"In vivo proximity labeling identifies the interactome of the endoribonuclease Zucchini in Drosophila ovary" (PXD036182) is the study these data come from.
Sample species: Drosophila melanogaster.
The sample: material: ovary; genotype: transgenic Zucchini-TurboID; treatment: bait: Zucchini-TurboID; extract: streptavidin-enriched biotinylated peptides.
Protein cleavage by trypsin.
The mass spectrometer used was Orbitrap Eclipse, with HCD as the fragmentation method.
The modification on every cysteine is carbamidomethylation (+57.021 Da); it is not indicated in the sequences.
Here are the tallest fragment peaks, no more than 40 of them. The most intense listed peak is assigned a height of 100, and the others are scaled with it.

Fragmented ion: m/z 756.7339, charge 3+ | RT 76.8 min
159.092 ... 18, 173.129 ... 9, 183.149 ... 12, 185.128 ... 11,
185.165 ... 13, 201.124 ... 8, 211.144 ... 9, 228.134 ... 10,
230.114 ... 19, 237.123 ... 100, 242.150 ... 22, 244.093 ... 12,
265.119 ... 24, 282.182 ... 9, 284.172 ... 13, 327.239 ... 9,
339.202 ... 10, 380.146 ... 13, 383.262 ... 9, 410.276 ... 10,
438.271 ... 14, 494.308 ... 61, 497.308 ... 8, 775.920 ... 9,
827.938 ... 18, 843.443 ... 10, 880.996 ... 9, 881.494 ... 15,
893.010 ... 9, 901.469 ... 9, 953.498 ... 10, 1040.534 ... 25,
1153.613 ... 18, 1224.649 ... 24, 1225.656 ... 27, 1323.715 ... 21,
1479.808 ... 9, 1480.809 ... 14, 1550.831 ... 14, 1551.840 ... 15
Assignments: 284.172 [y2]; 494.308 [y4]; 953.498 [y7]; 1040.534 [y8]; 1153.613 [y9]; 1224.649 [y10]; 1323.715 [y11]; 1479.808 [y13]; 1550.831 [y14]; 775.920 [y14^2]; 880.996 [y16^2]; 265.119 [b2]; 380.146 [b3]; 237.123 [a2]; 173.129 [int(LS-CO)]; 183.149 [int(PL-CO)]; 185.128 [int(LA)]; 201.124 [int(LS)]; 211.144 [int(PL)]; 228.134 [int(AGV)]; 242.150 [int(LAG)]; 244.093 [int(DQ)]; 282.182 [int(PLA)]; 339.202 [int(QPL)]; 383.262 [int(VVAL)]; 438.271 [int(PLAGV)]; 159.092 [imm W]; 881.494 [y16^2 13C]; 1225.656 [y10 13C]; 1480.809 [y13 13C]; 1551.840 [y14 13C]
Plausible peptides:
1. TYDQPLAGVVALSCWLPLHK [confident]
Modifications: only the fixed ones
Error: +1.1 ppm
Bonds covered: 12 of 19
Measured neutral mass: 2267.180 Da
Termini: one end was not made by the enzyme
Order taken from the database: T1-Y2, P5-L6, G8-V9, C14-L16, P17-L18, H19-K20